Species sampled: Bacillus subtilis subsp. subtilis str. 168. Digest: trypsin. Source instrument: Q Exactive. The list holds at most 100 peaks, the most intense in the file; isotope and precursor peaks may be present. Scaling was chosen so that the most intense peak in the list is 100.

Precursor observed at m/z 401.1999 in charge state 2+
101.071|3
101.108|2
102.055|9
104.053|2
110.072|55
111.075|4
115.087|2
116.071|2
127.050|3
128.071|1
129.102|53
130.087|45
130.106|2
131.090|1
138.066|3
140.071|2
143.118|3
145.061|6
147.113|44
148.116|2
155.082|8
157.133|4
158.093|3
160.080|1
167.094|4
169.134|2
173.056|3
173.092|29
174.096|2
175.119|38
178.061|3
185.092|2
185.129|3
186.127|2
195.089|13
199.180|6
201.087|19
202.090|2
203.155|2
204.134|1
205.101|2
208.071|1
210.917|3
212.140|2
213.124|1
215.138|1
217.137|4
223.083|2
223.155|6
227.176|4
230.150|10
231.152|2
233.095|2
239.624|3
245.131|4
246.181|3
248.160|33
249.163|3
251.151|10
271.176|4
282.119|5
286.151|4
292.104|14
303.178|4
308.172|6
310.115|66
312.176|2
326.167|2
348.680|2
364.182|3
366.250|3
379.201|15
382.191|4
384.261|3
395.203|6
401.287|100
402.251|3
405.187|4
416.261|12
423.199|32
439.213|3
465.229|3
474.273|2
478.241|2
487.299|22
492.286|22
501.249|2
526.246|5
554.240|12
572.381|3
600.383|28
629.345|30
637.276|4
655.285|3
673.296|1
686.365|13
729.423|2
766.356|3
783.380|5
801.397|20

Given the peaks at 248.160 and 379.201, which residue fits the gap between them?
With a residue mass of 131.040, methionine (M) matches the gap of 131.041.

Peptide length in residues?
Residue count: 7.

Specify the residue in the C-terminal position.
K, that is, lysine.

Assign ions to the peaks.
101.108 imm. K, 104.053 imm. M, 110.072 imm. H, 111.075 imm. H M+1, 129.102 y1-H2O, 130.087 y1-NH3, 130.106 y1-H2O M+1, 131.090 y1-NH3 M+1, 145.061 a2, 147.113 y1, 148.116 y1 M+1, 167.094 GH-CO internal, 173.056 b2, 195.089 GH internal, 205.101 MT-CO internal, 217.137 LM-CO internal, 223.155 HL-CO internal, 230.150 y2-H2O, 231.152 y2-H2O M+1, 233.095 MT internal, 245.131 LM internal, 248.160 y2, 249.163 y2 M+1, 251.151 HL internal, 282.119 a3, 292.104 b3-H2O, 308.172 GHL internal, 310.115 b3, 379.201 y3, 382.191 HLM internal, 395.203 a4, 405.187 b4-H2O, 423.199 b4, 439.213 GHLM internal, 474.273 y4-H2O, 492.286 y4, 526.246 a5, 554.240 b5, 629.345 y5, 637.276 b6-H2O, 655.285 b6, 686.365 y6, 801.397 prec

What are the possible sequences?
DGHLMTK (very high)